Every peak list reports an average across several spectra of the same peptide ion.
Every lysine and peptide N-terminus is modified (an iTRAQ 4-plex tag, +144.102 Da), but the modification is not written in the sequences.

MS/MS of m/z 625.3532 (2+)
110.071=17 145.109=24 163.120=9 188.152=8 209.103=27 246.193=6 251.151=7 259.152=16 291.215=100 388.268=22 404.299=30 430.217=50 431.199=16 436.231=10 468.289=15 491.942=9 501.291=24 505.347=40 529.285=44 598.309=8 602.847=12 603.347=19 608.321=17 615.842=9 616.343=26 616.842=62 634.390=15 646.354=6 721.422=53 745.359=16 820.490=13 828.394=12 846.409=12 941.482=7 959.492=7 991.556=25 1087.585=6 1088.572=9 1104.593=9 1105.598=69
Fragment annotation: 291.215 (y1+); 404.299 (y2+); 505.347 (y3+); 634.390 (y4+); 721.422 (y5+); 820.490 (y6+); 991.556 (y8+); 259.152 (b1+); 430.217 (b3+); 529.285 (b4+); 745.359 (b6+); 846.409 (b7+); 959.492 (b8+); 598.309 (b5-H2O+); 828.394 (b7-H2O+); 941.482 (b8-H2O+); 501.291 (a4+); 616.343 (parent-H2O++); 616.842 (parent-NH3++); 145.109 (tag ion)
Best candidate: NGNVSETIK (confidence 0.99)
Modifications: only the fixed ones
Cleavages seen: 7 of 8
Protein match: Merozoite surface protein 9 (MSP9, Q8I5D2)
Residues: 578-586
Taxon: Plasmodium falciparum
Order not fixed by the main ion series: G2-N3

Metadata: Organism: Plasmodium falciparum. Fragmentation by HCD.